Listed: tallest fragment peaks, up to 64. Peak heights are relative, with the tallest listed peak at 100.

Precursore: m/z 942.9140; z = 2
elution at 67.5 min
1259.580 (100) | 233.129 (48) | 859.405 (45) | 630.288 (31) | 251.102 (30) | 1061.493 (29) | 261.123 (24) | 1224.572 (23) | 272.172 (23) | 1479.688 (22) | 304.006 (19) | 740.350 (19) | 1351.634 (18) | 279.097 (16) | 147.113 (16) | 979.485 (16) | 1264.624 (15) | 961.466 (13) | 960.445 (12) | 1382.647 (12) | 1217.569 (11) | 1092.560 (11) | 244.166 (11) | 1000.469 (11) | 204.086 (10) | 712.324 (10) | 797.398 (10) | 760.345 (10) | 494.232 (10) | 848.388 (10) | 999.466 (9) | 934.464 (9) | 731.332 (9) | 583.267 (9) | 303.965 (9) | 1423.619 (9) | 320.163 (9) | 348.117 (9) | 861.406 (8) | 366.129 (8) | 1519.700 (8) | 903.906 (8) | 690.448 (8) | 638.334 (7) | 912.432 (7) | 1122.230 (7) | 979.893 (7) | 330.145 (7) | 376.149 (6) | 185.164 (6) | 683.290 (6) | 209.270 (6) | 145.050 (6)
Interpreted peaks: 147.113 y1; 583.267 y5; 797.398 y7; 912.432 y8; 999.466 y9; 1259.580 y11; 630.288 y11 2+; 1519.700 y13; 760.345 y13 2+; 279.097 b2; 366.129 b3; 348.117 b3-H2O; 251.102 a2; 1000.469 y9 M+1
Sequence: DYSPYPYSDTISAYDK
Conf.: very high, 99%
Next best: none
Modifications: none; Intensity explained: 34%; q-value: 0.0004; Protein: CLIP-associating protein 1 (CLASP1, G3N2Y5); Location: 1286-1301; Stretches of unproven order: D1-Y2, P4-Y5, P6-Y7, T10-I11, S12-D15

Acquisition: The sample was obtained from Bos taurus. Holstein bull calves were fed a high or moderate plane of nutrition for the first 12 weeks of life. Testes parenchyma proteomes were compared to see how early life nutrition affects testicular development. Experimental condition: material: testes parenchyma. Cleavage enzyme: trypsin. Recorded with HCD fragmentation (instrument: Q Exactive).